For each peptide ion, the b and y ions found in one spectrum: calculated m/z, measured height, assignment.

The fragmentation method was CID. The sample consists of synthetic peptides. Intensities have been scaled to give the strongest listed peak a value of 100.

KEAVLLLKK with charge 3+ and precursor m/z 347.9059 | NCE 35
147.11 10 y1
194.65 5 y3++
251.19 45 y4++
258.14 15 b2
271.17 5 b5++
275.21 15 y2
307.73 20 y5++
327.71 10 b6++
329.18 20 b3
388.29 100 y3
392.79 25 y7++
428.25 50 b4
448.30 70 b8++
457.31 75 y8++
501.38 60 y4
541.33 55 b5
614.46 10 y5
654.42 10 b6

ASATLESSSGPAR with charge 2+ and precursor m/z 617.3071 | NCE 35
175.12 1 y1
331.16 8 b4
343.21 28 y3
400.23 76 y4
444.25 24 b5
487.26 42 y5
502.75 7 y10++
538.27 21 y11++
573.29 28 b6
574.29 41 y6
581.79 2 y12++
660.32 12 b7
661.33 75 y7
747.35 13 b8
790.37 100 y8
834.38 23 b9
891.41 14 b10
903.45 27 y9
1004.50 13 y10
1059.50 8 b12
1075.54 2 y11

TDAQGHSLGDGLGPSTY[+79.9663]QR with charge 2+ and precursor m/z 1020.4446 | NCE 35
546.21 3 y3
610.26 10 b6
647.25 4 y4
653.80 2 b14++
697.29 6 b7
734.29 3 y5
784.35 2 y14++
810.37 14 b8
812.86 4 y15++
831.34 17 y6
867.40 10 b9
869.36 1 b17++
888.36 28 y7
912.41 40 y17++
969.92 2 y18++
982.42 85 b10
1001.45 5 y8
1039.44 4 b11
1058.47 100 y9
1152.53 15 b12
1173.49 14 y10
1209.55 8 b13
1230.52 21 y11
1306.60 2 b14
1343.60 6 y12
1393.63 2 b15
1430.63 13 y13
1624.71 1 y15
1737.71 2 b17
1865.77 1 b18

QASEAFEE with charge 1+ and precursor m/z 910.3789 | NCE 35
277.10 3 y2
416.18 4 b4
424.17 6 y3
487.21 9 b5
495.21 4 y4
624.25 3 y5
634.28 47 b6
711.28 9 y6
763.33 100 b7
782.32 2 y7

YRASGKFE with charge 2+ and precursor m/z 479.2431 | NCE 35
148.06 5 y1
295.13 42 y2
320.17 5 b2
332.18 5 b6++
405.72 100 b7++
423.22 1 y3
535.26 7 b5
638.31 6 y6
663.36 78 b6
810.43 6 b7

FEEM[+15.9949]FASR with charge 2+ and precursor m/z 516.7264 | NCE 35
175.12 3 y1
262.15 18 y2
277.12 39 b2
333.19 17 y3
378.67 7 y6++
406.16 12 b3
443.19 3 y7++
480.26 22 y4
553.20 8 b4
627.29 21 y5
700.26 5 b5
756.33 100 y6
771.30 9 b6
858.33 2 b7
885.38 8 y7

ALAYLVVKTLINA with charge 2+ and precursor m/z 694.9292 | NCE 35
204.10 8 y2
256.17 3 b3
317.18 36 y3
419.23 10 b4
429.28 1 y8++
430.27 8 y4
480.30 1 b9++
485.82 2 y9++
531.31 21 y5
532.31 33 b5
536.84 7 b10++
567.35 6 y10++
593.38 28 b11++
602.87 5 y11++
631.38 66 b6
650.41 75 b12++
659.41 49 y6
730.45 47 b7
758.48 55 y7
857.55 69 y8
858.54 24 b8
959.59 23 b9
970.63 20 y9
1072.68 100 b10
1133.69 4 y10
1185.76 90 b11
1204.73 4 y11

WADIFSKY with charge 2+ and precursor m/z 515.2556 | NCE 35
182.08 25 y1
258.12 33 b2
310.18 11 y2
373.15 22 b3
386.70 1 y6++
397.21 17 y3
422.22 6 y7++
424.72 14 b7++
486.23 25 b4
544.28 56 y4
633.30 16 b5
657.36 21 y5
720.34 9 b6
772.39 100 y6
843.42 18 y7
848.43 34 b7

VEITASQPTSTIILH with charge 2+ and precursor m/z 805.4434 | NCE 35
269.16 1 y2
342.20 3 b3
382.24 4 y3
443.25 3 b4
495.33 2 y4
514.29 8 b5
584.32 1 y11++
596.38 2 y5
601.32 3 b6
634.85 3 y12++
683.41 6 y6
691.39 15 y13++
729.38 27 b7
755.91 1 y14++
784.46 4 y7
881.51 100 y8
927.48 1 b9
1009.57 11 y9
1096.60 34 y10
1167.64 9 y11
1228.64 3 b12
1268.68 10 y12
1381.77 1 y13
1454.81 2 b14

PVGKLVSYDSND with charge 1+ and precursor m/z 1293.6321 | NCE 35
382.24 10 b4
495.33 16 b5
594.40 83 b6
681.43 23 b7
700.24 8 y6
799.31 10 y7
844.49 64 b8
912.39 13 y8
959.52 100 b9
1040.49 15 y9
1046.55 36 b10
1097.51 79 y10
1160.59 87 b11
1196.58 8 y11

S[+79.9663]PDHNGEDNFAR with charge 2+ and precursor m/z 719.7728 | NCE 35
393.22 1 y3
507.27 14 y4
517.14 3 b4
530.23 100 y9++
587.75 37 y10++
622.29 7 y5
631.19 3 b5
632.72 2 b11++
636.27 57 y11++
688.21 2 b6
751.34 2 y6
808.36 9 y7
817.25 2 b7
922.40 12 y8
932.28 4 b8
1059.46 8 y9
1264.43 2 b11

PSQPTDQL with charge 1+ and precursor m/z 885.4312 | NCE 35
313.15 4 b3
375.19 3 y3
476.24 2 y4
511.25 3 b5
573.29 100 y5
626.28 47 b6
701.35 12 y6
754.34 21 b7
788.38 1 y7

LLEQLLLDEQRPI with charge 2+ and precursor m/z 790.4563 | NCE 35
227.18 1 b2
229.15 2 y2
356.22 6 b3
385.26 3 y3
435.74 1 y7++
513.31 4 y4
548.82 10 y9++
597.36 4 b5
612.85 4 y10++
642.36 10 y5
676.38 6 b11++
677.37 18 y11++
710.44 12 b6
724.91 100 b12++
733.91 62 y12++
757.38 3 y6
823.53 3 b7
938.56 1 b8
983.55 2 y8
1067.60 2 b9
1195.66 2 b10
1224.69 8 y10
1351.76 3 b11
1353.74 3 y11

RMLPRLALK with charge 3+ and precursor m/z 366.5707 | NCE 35
147.11 11 y1
419.76 28 b7++
444.32 50 y4
476.30 100 b8++